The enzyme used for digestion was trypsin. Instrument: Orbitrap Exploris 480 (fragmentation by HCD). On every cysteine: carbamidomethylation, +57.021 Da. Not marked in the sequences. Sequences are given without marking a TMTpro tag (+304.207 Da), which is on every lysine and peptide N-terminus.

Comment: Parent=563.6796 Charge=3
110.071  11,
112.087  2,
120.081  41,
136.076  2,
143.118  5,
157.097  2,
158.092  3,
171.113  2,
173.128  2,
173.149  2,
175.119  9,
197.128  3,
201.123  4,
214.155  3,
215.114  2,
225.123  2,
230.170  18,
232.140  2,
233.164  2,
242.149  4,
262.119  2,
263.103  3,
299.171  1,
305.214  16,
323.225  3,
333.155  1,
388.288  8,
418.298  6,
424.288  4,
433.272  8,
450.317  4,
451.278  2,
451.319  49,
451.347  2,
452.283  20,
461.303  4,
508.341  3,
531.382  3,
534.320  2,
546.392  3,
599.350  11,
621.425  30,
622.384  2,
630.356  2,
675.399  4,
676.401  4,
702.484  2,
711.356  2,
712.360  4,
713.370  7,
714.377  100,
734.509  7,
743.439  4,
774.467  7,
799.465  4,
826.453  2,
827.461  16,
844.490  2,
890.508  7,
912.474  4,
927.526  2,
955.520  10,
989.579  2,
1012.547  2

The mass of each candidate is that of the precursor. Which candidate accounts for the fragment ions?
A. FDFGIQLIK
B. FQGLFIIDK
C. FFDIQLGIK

C, i.e. FFDIQLGIK. Tally of matched b and y ions: 4 for A, 2 for B and 8 for C.

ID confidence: 0.99
Fragment matches:
  451.32 y1
  621.43 y3
  734.51 y4
  452.28 b1
  599.35 b2
  714.38 b3
  827.46 b4
  955.52 b5
  546.39 y2-H2O
  424.29 a1
  799.47 a4
  927.53 a5
  143.12 int(LG-CO)
  171.11 int(LG)
  214.16 int(IQ-CO)
  242.15 int(IQ)
  263.10 int(FD)
  299.17 int(QLG)
  120.08 F immonium
  305.21 tag ion